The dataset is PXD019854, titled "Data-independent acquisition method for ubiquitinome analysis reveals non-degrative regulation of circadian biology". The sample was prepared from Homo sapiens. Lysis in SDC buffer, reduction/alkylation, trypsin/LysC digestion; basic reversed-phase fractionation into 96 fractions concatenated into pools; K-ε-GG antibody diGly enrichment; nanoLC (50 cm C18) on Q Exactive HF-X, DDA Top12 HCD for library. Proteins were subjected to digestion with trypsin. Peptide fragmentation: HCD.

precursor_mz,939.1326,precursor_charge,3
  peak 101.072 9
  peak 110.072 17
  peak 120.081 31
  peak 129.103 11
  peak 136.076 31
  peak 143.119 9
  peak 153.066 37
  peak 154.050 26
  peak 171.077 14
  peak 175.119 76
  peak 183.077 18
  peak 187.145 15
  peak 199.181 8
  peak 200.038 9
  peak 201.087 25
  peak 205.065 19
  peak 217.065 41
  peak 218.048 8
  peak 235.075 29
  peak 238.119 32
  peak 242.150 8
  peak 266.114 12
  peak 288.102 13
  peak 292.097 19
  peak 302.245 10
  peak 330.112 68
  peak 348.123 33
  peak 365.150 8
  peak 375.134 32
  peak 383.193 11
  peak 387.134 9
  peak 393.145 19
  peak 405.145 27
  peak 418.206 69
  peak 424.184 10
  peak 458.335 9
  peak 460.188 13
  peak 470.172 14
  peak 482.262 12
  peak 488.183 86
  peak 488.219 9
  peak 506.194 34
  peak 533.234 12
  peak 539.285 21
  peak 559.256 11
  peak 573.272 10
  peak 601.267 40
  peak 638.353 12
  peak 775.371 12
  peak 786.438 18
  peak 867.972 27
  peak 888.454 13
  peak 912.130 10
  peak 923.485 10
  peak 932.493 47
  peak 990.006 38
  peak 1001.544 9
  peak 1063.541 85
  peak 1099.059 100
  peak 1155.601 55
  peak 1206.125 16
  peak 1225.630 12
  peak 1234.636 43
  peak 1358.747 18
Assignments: 101.072: Q immonium, 120.081: F immonium, 136.076: Y immonium, 175.119: y1, 183.077: b2-18, 201.087: b2, 205.065: internal-M[Oxidation]G, 217.065: internal-SM[Oxidation]-18, 235.075: internal-SM[Oxidation], 292.097: internal-SM[Oxidation]G, 330.112: b3-18, 348.123: b3, 387.134: b4-18, 393.145: internal-SM[Oxidation]GT, 405.145: b4, 418.206: y3, 488.183: b5-18, 506.194: b5, 533.234: y4, 601.267: b6-18, 775.371: y5, 786.438: y12^2, 867.972: y13^2, 888.454: y6, 923.485: y14-18^2, 932.493: y14^2, 990.006: y15^2, 1001.544: y7, 1063.541: y16^2, 1099.059: y17^2, 1155.601: y18^2, 1206.125: y19^2, 1225.630: y20-18^2, 1234.636: y20^2, 1358.747: y10
Match: [Acetyl]-ASM[Oxidation]GTLAFDEYGRPFLIIK[GG]DQDR (99%)
Mods: acetylation on the N-terminus, oxidation on M3 and a diglycine remnant of ubiquitin on K19
Chemical formula: C124H191N33O40S
Precursor mass error: +4.0 ppm
Explained intensity: 74%
Bond coverage: 17 of 22
Taxon: Homo sapiens
Measured neutral mass: 2814.376 Da
Residues whose order the peaks leave open: A1-S2, G12-R13, P14-L16, Q21-D22